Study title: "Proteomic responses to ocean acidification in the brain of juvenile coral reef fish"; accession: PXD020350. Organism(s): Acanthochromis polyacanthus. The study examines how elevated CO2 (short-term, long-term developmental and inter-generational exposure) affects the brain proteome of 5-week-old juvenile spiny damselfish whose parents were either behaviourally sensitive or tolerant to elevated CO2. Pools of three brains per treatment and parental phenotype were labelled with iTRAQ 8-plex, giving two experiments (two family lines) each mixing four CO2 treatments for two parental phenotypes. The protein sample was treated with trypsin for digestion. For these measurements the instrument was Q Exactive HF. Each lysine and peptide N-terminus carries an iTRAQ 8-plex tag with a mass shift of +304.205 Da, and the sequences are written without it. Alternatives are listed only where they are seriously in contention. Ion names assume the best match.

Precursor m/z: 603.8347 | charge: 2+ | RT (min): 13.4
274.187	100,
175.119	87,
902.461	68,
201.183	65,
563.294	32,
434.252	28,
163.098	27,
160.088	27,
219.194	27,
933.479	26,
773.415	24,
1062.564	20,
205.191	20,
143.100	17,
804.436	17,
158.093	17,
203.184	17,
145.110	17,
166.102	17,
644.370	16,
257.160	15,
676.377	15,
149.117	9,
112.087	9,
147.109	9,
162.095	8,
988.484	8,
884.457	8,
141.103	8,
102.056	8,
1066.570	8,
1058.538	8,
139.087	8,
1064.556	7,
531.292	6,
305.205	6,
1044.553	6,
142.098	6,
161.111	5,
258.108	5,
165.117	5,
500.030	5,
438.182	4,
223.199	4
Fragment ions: y1 +R (175.119); y2 +V (274.187); y4 +QE (531.292); y5 +I (644.370); y6 +E (773.415); b1 +E (434.252); b2 +E (563.294); b3 +I (676.377); b4 +Q (804.436); b5 +E (933.479); y1-NH3 (158.093); y2-NH3 (257.160); QE internal (258.108); E immonium (102.056); R-NH3 immonium (112.087)
Hits:
1. EEIQEVR (99%)
Chemical formula: C44[13C]7H87N14[15N]O18
Calculated mass: 1205.6559 Da
Mass error: -0.8 ppm
Bonds covered: 6 of 6
Precursor neutral mass: 1205.655 Da
Order taken from the database: none